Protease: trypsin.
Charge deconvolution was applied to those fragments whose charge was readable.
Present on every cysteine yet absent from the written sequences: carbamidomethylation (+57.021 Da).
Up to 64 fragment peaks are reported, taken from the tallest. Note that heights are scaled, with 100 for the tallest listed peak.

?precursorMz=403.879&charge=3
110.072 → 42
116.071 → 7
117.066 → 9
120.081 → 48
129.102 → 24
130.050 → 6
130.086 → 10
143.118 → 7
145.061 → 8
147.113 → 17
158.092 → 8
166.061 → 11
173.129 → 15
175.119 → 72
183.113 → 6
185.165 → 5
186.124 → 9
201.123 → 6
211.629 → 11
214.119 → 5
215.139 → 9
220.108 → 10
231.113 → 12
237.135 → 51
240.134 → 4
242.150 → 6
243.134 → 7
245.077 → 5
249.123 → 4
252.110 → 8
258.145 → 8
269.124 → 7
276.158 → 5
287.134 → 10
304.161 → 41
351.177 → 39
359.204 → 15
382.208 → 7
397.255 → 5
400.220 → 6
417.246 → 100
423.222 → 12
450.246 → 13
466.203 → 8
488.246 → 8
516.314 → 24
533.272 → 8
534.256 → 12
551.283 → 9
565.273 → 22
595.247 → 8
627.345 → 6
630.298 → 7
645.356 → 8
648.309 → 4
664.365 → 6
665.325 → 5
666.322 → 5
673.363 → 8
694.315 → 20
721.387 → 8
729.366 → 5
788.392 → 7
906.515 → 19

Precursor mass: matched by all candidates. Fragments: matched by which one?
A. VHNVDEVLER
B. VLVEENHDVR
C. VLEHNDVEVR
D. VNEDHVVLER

A = VHNVDEVLER. Ion matches (b and y): 10 for A, 1 for B, 2 for C and 7 for D.

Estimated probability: 99%
Matched peaks: y1 175.119 | y2 304.161 | y3 417.246 | y4 516.314 | y5 645.356 | b2 237.135 | b3 351.177 | b4 450.246 | b5 565.273 | b6 694.315 | y1-NH3 158.092 | y2-NH3 287.134 | y3-NH3 400.220 | y5-H2O 627.345 | a6 666.322 | NV-CO internal 186.124 | NV internal 214.119 | LE-CO internal 215.139 | LE internal 243.134 | DE internal 245.077 | HN internal 252.110 | HNVD internal 466.203 | immonium H 110.072